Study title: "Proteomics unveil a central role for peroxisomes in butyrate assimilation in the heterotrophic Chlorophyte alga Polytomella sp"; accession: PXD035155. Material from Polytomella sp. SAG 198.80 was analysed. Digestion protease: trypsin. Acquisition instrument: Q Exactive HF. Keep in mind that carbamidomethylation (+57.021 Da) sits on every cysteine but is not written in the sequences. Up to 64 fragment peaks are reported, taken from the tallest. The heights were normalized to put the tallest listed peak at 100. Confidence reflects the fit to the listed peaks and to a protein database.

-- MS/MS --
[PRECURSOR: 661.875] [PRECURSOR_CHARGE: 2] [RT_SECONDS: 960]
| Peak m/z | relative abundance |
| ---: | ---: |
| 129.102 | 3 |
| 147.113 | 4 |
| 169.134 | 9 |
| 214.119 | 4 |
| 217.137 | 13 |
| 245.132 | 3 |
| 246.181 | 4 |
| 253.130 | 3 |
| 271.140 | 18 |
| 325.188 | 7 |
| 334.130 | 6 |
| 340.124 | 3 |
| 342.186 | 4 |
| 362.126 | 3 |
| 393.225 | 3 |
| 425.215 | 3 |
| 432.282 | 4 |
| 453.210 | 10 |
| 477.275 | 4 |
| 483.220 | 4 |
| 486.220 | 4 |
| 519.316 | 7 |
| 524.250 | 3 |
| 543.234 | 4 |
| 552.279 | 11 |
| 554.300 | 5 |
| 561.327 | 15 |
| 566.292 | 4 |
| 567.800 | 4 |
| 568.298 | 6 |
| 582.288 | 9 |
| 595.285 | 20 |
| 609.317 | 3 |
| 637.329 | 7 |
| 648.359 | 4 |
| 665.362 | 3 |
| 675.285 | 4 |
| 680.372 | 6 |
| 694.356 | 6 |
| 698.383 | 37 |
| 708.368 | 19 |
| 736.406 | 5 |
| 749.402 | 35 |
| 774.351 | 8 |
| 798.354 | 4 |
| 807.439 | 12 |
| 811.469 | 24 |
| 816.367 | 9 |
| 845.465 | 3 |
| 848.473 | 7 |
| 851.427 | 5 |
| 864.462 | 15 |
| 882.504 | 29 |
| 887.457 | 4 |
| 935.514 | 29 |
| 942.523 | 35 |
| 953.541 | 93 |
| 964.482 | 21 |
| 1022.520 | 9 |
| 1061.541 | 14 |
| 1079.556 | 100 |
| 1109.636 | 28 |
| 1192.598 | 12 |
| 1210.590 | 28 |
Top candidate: VNGVAAIHSDIVK
Chance of being right: 99%
Competing matches: none
Intensity explained: 38%; Backbone bonds with an ion: 10 of 12; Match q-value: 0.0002; Protein: Alpha-1,4 glucan phosphorylase (PPAR00522_LOCUS10682, A0A7S0V133); Position in protein: 495-507; Order not shown by the fragments: V1-N2, S9-D10
Interpreted peaks:
129.102 → y1-H2O
147.113 → y1
214.119 → b2
246.181 → y2
253.130 → b3-H2O
271.140 → b3
340.124 → int(HSD)
393.225 → int(AAIH)
453.210 → int(IHSD)
477.275 → y9^2
561.327 → y5
680.372 → y6-H2O
698.383 → y6
811.469 → y7
882.504 → y8
953.541 → y9
964.482 → b10
1109.636 → y11